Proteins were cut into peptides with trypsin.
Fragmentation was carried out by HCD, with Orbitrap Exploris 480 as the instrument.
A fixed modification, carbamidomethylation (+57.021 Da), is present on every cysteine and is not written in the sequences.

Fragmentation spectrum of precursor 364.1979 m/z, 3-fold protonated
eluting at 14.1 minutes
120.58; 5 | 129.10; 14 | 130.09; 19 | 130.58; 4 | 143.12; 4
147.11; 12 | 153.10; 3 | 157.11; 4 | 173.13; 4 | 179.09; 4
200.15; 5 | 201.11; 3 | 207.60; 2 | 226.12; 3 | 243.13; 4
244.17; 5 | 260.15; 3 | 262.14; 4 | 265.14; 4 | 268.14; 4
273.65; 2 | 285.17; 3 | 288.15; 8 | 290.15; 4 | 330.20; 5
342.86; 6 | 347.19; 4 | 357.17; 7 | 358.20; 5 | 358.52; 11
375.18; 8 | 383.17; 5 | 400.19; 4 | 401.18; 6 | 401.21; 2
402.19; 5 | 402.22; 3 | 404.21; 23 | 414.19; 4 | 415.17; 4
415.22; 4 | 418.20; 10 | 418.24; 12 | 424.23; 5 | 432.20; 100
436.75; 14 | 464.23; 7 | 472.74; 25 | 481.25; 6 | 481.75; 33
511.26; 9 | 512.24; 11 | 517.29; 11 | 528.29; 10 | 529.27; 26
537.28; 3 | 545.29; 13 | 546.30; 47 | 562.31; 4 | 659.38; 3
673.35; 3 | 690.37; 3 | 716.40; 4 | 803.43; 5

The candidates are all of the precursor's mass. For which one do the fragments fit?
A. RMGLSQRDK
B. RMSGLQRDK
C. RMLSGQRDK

(B)
Ion types: b and y; matched: 12 for A, 17 for B and 12 for C.

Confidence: almost certain
Peak labels:
* 147.11 = y1+
* 262.14 = y2+
* 418.24 = y3+
* 546.30 = y4+
* 273.65 = y4++
* 659.38 = y5+
* 330.20 = y5++
* 716.40 = y6+
* 803.43 = y7+
* 402.22 = y7++
* 288.15 = b2+
* 375.18 = b3+
* 432.20 = b4+
* 545.29 = b5+
* 673.35 = b6+
* 415.22 = b7++
* 472.74 = b8++
* 129.10 = y1-H2O+
* 130.09 = y1-NH3+
* 401.21 = y3-NH3+
* 528.29 = y4-H2O+
* 529.27 = y4-NH3+
* 265.14 = y4-NH3++
* 357.17 = b3-H2O+
* 179.09 = b3-H2O++
* 414.19 = b4-H2O+
* 415.17 = b4-NH3+
* 207.60 = b4-H2O++
* 464.23 = b8-NH3++
* 260.15 = a2+
* 347.19 = a3+
* 404.21 = a4+
* 517.29 = a5+
* 358.20 = prec-H2O+++
* 358.52 = prec-NH3+++
* 285.17 = int QR
* 400.19 = int QRD